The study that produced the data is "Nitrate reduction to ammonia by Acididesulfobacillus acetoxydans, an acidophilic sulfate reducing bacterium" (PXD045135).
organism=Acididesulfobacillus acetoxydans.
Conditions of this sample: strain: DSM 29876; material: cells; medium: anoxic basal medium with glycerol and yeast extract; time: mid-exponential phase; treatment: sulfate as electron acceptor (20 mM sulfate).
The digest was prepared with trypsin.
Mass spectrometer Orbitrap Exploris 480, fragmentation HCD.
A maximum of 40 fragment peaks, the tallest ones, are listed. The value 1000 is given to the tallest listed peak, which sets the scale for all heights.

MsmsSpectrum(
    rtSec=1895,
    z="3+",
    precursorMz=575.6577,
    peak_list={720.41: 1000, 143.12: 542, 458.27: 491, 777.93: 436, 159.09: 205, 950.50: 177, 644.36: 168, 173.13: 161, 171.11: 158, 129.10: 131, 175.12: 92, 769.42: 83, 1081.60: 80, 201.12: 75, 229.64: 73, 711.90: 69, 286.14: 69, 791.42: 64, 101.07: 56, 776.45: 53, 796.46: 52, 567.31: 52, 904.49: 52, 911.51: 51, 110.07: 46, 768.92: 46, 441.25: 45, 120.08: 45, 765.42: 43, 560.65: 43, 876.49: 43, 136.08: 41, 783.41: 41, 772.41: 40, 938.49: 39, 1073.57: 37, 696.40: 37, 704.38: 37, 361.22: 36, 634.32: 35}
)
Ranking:
1. GIDPIRTLSQWPSVR [near certain]
PTMs: none; Molecular formula: C77H125N23O22; Error: +8.3 ppm; Matched intensity: 78%; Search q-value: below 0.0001; Species: Acididesulfobacillus acetoxydans; Neutral mass: 1723.951 Da
Ion assignments: 101.07 [immonium Q] | 143.12 [a2] | 159.09 [immonium W] | 171.11 [b2] | 173.13 [int(LS-28)] | 175.12 [y1] | 201.12 [int(LS)] | 229.64 [y4(2+)] | 286.14 [b3] | 361.22 [y3] | 441.25 [y4-17] | 458.27 [y4] | 644.36 [y5] | 711.90 [y12-17(2+)] | 720.41 [y12(2+)] | 768.92 [y13-18(2+)] | 769.42 [y13-17(2+)] | 772.41 [y6] | 777.93 [y13(2+)] | 1081.60 [b10]